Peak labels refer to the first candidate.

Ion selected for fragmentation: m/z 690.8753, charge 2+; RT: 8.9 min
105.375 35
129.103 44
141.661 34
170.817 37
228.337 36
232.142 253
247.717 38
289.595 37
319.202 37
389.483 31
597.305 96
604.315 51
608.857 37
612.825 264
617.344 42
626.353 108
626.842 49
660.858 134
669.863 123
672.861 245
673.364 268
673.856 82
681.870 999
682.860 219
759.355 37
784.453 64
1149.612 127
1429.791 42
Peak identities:
232.142 y2 +GR
784.453 y7
626.353 y11++
597.305 b5
1149.612 b10
617.344 y11-H2O++
681.870 precursor-H2O++
Proposed peptide: EVRPDRLAPDGR, probable
Modified residues: none
Chemical formula: C57H97N21O19
Cleavages seen: 3 of 11
Protein: Leucine--tRNA ligase (leuS, A0A8S0VVF4)
Neutral mass: 1379.736 Da

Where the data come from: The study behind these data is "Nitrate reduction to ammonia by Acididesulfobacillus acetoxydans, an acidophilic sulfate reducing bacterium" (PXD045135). Sample origin: Acididesulfobacillus acetoxydans. Sample conditions: strain: DSM 29876; material: cells; medium: anoxic basal medium with glycerol and yeast extract; time: mid-exponential phase; treatment: sulfate as electron acceptor (20 mM sulfate). Proteins were cut into peptides with trypsin. Run on Orbitrap Exploris 480, fragmented with HCD.